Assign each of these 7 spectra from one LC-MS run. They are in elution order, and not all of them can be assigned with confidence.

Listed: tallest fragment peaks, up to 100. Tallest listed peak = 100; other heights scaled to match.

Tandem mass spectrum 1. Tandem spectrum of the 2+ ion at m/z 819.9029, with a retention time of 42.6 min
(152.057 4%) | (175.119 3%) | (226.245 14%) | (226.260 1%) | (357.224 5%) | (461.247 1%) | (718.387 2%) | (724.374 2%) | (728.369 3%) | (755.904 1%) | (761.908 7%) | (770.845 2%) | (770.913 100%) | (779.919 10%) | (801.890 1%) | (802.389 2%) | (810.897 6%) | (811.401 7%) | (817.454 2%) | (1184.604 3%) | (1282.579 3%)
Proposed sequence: LSRPGSGS[Phospho]VSGLASQR
Chance of being right: 50%
Close rivals: LSRPGS[Phospho]GSVSGLASQR (confidence 40%)
The site of the modification is ambiguous.
Marked peaks under the best match: 175.12 -> y1; 461.25 -> y4; 718.39 -> y7; 817.45 -> y8; 1282.58 -> y13; 357.22 -> b3; 1184.60 -> y13-H3PO4; 724.37 -> b8-H3PO4; 770.91 -> prec-H3PO4++; 810.90 -> prec-H2O++; 811.40 -> prec-H2O++ M+1

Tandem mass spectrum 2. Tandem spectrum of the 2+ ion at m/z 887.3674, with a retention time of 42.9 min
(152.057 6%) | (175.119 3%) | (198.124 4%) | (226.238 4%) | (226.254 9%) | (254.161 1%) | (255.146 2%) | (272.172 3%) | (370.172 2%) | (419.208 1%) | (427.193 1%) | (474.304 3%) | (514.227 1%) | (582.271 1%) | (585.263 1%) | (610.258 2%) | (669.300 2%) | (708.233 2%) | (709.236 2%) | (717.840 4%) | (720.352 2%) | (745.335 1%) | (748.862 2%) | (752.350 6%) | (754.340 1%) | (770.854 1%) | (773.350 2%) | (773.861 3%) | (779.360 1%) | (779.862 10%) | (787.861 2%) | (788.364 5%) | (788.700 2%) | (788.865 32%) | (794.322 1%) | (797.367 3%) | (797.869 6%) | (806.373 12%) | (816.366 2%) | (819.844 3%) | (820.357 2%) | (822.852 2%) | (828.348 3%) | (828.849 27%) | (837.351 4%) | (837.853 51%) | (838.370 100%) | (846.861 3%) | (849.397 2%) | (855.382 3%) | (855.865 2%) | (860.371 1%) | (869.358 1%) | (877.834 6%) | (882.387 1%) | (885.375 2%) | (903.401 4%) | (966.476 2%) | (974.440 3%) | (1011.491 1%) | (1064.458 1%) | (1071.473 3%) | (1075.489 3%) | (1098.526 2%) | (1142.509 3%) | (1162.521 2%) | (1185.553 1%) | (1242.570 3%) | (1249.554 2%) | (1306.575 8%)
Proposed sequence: DGS[Phospho]KGSSTASFSYM[Oxidation]PR
Chance of being right: 90%
Marked peaks: 175.12 -> y1; 272.17 -> y2; 419.21 -> y3; 582.27 -> y4; 669.30 -> y5; 816.37 -> y6; 903.40 -> y7; 974.44 -> y8; 1075.49 -> y9; 1162.52 -> y10; 1249.55 -> y11; 1306.58 -> y12; 717.84 -> y13++; 254.16 -> y2-H2O; 255.15 -> y2-NH3; 1011.49 -> y9-CH4SO; 1098.53 -> y10-CH4SO; 1185.55 -> y11-CH4SO; 1242.57 -> y12-CH4SO; 752.35 -> y14-H3PO4++; 370.17 -> b4-H3PO4; 427.19 -> b5-H3PO4; 514.23 -> b6-H3PO4; 773.35 -> b9-H3PO4; 860.37 -> b10-H3PO4; 838.37 -> prec-H3PO4++

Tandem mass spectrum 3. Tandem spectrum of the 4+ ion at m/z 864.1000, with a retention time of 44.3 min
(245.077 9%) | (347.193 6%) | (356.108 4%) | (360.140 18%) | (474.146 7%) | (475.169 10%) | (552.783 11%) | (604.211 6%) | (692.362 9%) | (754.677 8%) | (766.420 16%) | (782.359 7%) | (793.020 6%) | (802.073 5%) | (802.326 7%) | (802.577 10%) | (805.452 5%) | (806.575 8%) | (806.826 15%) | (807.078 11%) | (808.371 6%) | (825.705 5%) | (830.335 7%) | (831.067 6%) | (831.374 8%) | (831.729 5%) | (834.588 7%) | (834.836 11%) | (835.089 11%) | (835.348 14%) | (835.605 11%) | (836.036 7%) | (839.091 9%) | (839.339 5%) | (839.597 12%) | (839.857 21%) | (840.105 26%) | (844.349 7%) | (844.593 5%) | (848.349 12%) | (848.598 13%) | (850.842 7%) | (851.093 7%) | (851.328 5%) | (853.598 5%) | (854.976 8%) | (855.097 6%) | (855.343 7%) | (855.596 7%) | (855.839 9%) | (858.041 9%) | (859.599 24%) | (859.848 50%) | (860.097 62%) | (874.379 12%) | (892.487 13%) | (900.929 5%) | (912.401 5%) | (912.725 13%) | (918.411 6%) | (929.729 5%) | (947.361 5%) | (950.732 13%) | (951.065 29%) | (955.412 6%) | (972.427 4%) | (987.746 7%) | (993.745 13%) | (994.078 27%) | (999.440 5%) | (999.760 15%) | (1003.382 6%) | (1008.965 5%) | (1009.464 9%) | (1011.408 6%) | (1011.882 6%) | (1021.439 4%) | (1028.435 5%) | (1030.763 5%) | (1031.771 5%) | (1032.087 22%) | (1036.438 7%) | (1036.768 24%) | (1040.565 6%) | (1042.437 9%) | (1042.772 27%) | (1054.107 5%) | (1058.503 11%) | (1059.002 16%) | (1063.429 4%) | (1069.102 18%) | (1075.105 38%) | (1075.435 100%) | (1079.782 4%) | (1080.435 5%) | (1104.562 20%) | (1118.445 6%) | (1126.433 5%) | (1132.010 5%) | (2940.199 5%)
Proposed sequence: TEEDENDDEDHEHKDDKTS[Phospho]PDSIVM[Oxidation]VEAK
Chance of being right: 85%
Close rivals: TEEDENDDEDHEHKDDKT[Phospho]SPDSIVM[Oxidation]VEAK (confidence 10%)
The site of the modification is ambiguous.
Marked peaks under the best match: 347.19 -> y3; 692.36 -> y6; 805.45 -> y7; 892.49 -> y8; 1104.56 -> y10; 552.78 -> y10++; 808.37 -> y14++; 754.68 -> y19+++; 793.02 -> y20+++; 836.04 -> y21+++; 874.38 -> y22+++; 912.73 -> y23+++; 950.73 -> y24+++; 993.75 -> y25+++; 1032.09 -> y26+++; 1075.11 -> y27+++; 806.58 -> y27++++; 360.14 -> b3; 475.17 -> b4; 604.21 -> b5; 1003.38 -> b25+++; 1040.57 -> y10-CH4SO; 1126.43 -> b19-H3PO4++; 839.60 -> prec-H3PO4++++; 859.60 -> prec-H2O++++; 859.85 -> prec-NH3++++; 474.15 -> int. DEND; 806.83 -> y27++++ M+1; 807.08 -> y27++++ M+2; 860.10 -> prec-NH3++++ M+1; 951.07 -> y24+++ M+1; 994.08 -> y25+++ M+1; 1075.44 -> y27+++ M+1

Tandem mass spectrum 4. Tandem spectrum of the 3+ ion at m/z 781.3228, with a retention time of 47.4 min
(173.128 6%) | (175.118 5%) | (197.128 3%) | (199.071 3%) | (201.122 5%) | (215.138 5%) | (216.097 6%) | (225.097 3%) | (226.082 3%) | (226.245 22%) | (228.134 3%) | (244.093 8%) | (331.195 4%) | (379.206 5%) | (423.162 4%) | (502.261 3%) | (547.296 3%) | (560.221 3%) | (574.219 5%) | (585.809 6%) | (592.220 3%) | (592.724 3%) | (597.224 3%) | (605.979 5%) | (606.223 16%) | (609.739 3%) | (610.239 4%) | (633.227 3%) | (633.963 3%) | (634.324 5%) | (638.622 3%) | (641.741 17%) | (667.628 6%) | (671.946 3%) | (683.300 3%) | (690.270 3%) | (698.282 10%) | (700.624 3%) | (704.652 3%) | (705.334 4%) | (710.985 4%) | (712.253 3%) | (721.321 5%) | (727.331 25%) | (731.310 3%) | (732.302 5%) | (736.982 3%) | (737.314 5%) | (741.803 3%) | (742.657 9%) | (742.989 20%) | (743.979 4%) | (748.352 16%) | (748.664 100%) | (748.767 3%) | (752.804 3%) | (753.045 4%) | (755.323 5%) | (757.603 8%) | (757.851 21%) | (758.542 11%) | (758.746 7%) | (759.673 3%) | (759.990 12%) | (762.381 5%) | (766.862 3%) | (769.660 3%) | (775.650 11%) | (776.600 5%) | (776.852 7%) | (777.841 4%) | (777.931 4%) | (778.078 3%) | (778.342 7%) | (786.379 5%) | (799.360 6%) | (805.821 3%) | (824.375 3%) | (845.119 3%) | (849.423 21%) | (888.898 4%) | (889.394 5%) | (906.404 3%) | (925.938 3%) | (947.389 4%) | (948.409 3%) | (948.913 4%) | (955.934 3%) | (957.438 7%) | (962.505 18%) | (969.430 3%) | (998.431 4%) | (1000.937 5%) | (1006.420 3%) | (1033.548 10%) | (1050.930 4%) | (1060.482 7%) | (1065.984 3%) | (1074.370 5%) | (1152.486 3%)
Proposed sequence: NESHEDNTM[Oxidation]HALSQSVS[Phospho]FGR
Chance of being right: 85%
Close rivals: NESHEDNTM[Oxidation]HALSQS[Phospho]VSFGR (confidence 15%)
The site of the modification is ambiguous.
Marked peaks under the best match: 175.12 -> y1; 379.21 -> y3; 732.30 -> y6; 947.39 -> y8; 1060.48 -> y9; 1006.42 -> y17++; 244.09 -> b2; 597.22 -> b5; 712.25 -> b6; 1074.37 -> b9; 606.22 -> b10++; 641.74 -> b11++; 698.28 -> b12++; 741.80 -> b13++; 805.82 -> b14++; 547.30 -> y5-H3PO4; 634.32 -> y6-H3PO4; 762.38 -> y7-H3PO4; 849.42 -> y8-H3PO4; 962.51 -> y9-H3PO4; 1033.55 -> y10-H3PO4; 585.81 -> y11-H3PO4++; 766.86 -> y14-H3PO4++; 824.38 -> y15-H3PO4++; 888.90 -> y16-H3PO4++; 957.44 -> y17-H3PO4++; 1000.94 -> y18-H3PO4++; 226.08 -> b2-H2O; 633.23 -> b11-NH3++; 216.10 -> a2; 748.66 -> prec-H3PO4+++; 759.99 -> prec-CH4SO+++; 775.65 -> prec-NH3+++; 173.13 -> int. LS-CO; 201.12 -> int. LS; 225.10 -> int. SH; 889.39 -> y16-H3PO4++ M+1

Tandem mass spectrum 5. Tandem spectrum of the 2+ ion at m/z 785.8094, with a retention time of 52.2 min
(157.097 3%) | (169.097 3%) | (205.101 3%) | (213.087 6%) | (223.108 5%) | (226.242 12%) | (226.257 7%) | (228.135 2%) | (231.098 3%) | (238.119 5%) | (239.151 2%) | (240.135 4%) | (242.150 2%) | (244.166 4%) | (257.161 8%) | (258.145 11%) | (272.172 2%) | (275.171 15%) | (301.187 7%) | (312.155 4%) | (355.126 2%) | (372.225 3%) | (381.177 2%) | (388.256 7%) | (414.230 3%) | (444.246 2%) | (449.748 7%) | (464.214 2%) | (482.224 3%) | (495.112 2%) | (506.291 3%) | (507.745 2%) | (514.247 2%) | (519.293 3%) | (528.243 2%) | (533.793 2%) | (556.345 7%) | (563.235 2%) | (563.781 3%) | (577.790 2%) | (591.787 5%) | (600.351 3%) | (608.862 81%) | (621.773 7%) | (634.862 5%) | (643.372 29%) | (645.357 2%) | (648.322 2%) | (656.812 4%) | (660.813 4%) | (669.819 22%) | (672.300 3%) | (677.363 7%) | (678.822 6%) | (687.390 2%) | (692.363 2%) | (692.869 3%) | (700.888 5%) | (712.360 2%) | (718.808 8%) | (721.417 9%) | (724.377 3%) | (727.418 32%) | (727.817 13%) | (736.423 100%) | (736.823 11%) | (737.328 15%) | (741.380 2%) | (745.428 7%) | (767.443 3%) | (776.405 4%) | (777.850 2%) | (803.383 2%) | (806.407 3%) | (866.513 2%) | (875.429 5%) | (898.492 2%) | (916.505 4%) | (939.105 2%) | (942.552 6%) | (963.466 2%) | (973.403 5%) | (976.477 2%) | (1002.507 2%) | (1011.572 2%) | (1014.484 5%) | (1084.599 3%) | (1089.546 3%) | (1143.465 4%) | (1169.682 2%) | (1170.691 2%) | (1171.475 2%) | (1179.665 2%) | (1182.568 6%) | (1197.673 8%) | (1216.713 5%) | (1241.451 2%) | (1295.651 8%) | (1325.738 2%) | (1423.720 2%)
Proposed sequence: ETVS[Phospho]TS[Phospho]EGTFAGPK
Chance of being right: 90%
Marked peaks: 244.17 -> y2; 301.19 -> y3; 372.23 -> y4; 519.29 -> y5; 677.36 -> y7; 806.41 -> y8; 973.40 -> y9; 1241.45 -> y11; 231.10 -> b2; 875.43 -> y9-H3PO4; 976.48 -> y10-H3PO4; 1143.47 -> y11-H3PO4; 621.77 -> y12-H3PO4++; 672.30 -> y13-H3PO4++; 213.09 -> b2-H2O; 312.16 -> b3-H2O; 736.82 -> prec-H3PO4++; 737.33 -> prec-H3PO4++ M+1

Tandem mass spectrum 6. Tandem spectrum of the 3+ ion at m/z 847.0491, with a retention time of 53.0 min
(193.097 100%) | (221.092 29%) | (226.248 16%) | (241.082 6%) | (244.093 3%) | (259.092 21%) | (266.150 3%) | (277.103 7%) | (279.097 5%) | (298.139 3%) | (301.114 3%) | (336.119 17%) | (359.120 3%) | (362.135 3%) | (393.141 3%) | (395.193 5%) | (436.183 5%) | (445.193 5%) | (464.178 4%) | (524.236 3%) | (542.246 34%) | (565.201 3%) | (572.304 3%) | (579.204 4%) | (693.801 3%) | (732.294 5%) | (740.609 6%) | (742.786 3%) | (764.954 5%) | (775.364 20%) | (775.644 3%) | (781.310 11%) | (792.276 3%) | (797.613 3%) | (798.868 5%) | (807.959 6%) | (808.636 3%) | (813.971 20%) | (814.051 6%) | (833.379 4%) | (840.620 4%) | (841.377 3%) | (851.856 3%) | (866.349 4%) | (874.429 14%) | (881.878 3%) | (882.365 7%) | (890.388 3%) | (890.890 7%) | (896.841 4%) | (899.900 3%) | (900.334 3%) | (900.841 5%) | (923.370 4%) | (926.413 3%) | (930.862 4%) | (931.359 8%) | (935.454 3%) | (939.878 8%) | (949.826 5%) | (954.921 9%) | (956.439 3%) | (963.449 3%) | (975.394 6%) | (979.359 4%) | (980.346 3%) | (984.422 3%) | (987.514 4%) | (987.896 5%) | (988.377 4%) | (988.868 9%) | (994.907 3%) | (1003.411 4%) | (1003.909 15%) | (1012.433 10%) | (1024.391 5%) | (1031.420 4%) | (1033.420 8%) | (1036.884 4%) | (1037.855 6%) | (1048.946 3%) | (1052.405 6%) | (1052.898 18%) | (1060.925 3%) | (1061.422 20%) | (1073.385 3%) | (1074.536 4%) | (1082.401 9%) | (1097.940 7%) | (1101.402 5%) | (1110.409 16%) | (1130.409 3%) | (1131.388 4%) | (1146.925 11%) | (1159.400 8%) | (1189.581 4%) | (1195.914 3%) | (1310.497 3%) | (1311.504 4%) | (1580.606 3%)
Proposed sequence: KNSLESGNGS[Phospho]PEANSLVGNDENVK
Chance of being right: 70%
Close rivals: KNSLES[Phospho]GNGSPEANSLVGNDENVK (confidence 10%); KNSLESGNGSPEANS[Phospho]LVGNDENVK (confidence 10%)
The site of the modification is ambiguous.
Marked peaks under the best match: 775.36 -> y7; 874.43 -> y8; 987.51 -> y9; 1074.54 -> y10; 984.42 -> y19++; 1048.95 -> y20++; 572.30 -> b5; 956.44 -> b10-H3PO4; 841.38 -> prec-NH3+++

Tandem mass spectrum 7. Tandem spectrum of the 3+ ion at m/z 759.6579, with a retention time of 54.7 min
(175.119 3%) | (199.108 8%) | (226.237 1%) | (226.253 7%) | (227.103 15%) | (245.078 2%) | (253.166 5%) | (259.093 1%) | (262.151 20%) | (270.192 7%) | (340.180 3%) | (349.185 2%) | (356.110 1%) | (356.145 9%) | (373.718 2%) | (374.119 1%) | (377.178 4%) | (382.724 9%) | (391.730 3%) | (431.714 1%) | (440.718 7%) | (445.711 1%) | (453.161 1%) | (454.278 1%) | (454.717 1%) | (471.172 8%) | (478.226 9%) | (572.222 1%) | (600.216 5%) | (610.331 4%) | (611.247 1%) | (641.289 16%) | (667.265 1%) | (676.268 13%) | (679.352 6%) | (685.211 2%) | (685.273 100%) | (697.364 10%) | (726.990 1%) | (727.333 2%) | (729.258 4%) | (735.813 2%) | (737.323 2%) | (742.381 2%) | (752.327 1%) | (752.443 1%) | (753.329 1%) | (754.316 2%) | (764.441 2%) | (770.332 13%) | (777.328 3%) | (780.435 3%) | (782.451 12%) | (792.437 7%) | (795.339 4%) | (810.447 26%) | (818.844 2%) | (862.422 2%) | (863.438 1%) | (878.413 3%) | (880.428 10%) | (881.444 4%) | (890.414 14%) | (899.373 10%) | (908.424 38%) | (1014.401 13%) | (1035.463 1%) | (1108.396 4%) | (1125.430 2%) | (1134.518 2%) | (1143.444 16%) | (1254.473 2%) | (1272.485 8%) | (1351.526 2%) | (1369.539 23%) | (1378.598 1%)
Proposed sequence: LRPSS[Phospho]SSIPEEDEEYTDSR
Chance of being right: 65%
Close rivals: LRPSSS[Phospho]SIPEEDEEYTDSR (confidence 30%); LRPS[Phospho]SSSIPEEDEEYTDSR (confidence 5%)
The site of the modification is ambiguous.
Marked peaks under the best match: 175.12 -> y1; 262.15 -> y2; 377.18 -> y3; 478.23 -> y4; 641.29 -> y5; 770.33 -> y6; 899.37 -> y7; 1014.40 -> y8; 1143.44 -> y9; 572.22 -> y9++; 1272.49 -> y10; 1369.54 -> y11; 685.27 -> y11++; 270.19 -> b2; 454.28 -> b4; 795.34 -> b7; 908.42 -> b8; 454.72 -> b8++; 1134.52 -> b10; 1378.60 -> b12; 754.32 -> b13++; 818.84 -> b14++; 752.33 -> y6-H2O; 1125.43 -> y9-H2O; 1254.47 -> y10-H2O; 1351.53 -> y11-H2O; 676.27 -> y11-H2O++; 253.17 -> b2-NH3; 610.33 -> b6-H3PO4; 697.36 -> b7-H3PO4; 777.33 -> b7-H2O; 349.19 -> b7-H3PO4++; 810.45 -> b8-H3PO4; 890.41 -> b8-H2O; 445.71 -> b8-H2O++; 880.43 -> a8; 199.11 -> int. PE-CO; 227.10 -> int. PE; 245.08 -> int. ED; 259.09 -> int. EE; 356.11 -> int. EED-H2O; 356.15 -> int. PEE; 374.12 -> int. EED; 471.17 -> int. PEED; 600.22 -> int. PEEDE; 729.26 -> int. PEEDEE

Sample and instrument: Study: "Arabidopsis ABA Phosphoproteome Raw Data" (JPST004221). Taxonomy: Arabidopsis thaliana. Sample conditions: strain: Col-0; genotype: wild type; material: root; treatment: abscisic acid (ABA); dose: 50 µM; time: 0 min; extract: phosphopeptide enrichment (HAMMOC). Peptides were produced with trypsin as the protease. Spectra from Q Exactive, fragmentation method HCD.